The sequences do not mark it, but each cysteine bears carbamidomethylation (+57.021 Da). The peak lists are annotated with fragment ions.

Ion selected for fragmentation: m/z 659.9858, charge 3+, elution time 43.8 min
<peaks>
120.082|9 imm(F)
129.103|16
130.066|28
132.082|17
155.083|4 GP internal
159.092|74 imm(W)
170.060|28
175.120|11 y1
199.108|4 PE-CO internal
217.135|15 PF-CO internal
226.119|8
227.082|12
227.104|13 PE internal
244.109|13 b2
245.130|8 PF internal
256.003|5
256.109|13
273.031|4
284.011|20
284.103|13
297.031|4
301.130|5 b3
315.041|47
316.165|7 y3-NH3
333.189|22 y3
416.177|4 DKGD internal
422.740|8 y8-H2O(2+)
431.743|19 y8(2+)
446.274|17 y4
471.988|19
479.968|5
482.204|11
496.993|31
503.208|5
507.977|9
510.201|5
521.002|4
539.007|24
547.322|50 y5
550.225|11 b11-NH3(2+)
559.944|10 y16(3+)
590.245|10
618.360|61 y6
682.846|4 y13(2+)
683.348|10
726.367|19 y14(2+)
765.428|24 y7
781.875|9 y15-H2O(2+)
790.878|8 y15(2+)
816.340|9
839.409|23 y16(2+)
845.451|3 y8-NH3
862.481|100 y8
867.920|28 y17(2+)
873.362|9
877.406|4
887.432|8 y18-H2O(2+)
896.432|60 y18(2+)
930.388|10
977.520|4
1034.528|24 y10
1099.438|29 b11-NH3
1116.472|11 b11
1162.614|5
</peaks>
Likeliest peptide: WGGPESSDKGDPFATLSAR (very strong, 99%)
Modified residues: none; Backbone bonds with an ion: 14 of 18; Measured neutral mass: 1976.936 Da; Stretches of unproven order: S7-K9, G10-D11, S17-A18

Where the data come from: This sample is of Homo sapiens origin. The technique used to fragment the peptides was HCD.